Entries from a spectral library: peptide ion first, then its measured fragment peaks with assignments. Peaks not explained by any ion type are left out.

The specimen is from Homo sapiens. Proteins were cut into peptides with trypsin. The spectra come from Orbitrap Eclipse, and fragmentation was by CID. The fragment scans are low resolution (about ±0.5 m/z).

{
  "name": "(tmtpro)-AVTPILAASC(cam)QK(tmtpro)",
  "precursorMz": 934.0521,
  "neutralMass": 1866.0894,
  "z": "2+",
  "msms": [[348.3,54,"a1"],[376.3,237,"b1"],[447.3,40,"a2"],[451.3,110,"y1"],[475.4,328,"b2"],[532.4,90,"y7-H2O^2+"],[548.4,43,"a3"],[558.4,50,"b3-H2O"],[576.4,498,"b3"],[577.4,52,"b3 M+1"],[579.4,59,"y2"],[739.4,152,"y3"],[758.5,43,"a5"],[786.5,232,"b5"],[826.5,335,"y4"],[827.6,47,"y4 M+1"],[897.5,308,"y5"],[898.6,61,"y5 M+1"],[899.7,258,"b6"],[925.1,62,"parent-H2O^2+"],[968.5,322,"y6"],[969.6,62,"y6 M+1"],[970.6,234,"b7"],[1041.7,211,"b8"],[1042.7,48,"b8 M+1"],[1081.6,262,"y7"],[1082.6,50,"y7 M+1"],[1128.7,91,"b9"],[1291.8,1000,"y9"],[1292.8,210,"y9 M+1"],[1392.8,475,"y10"],[1393.8,95,"y10 M+1"],[1416.8,94,"b11"],[1491.9,239,"y11"],[1492.9,67,"y11 M+1"]]
}
Assignment confidence: very strong, 99%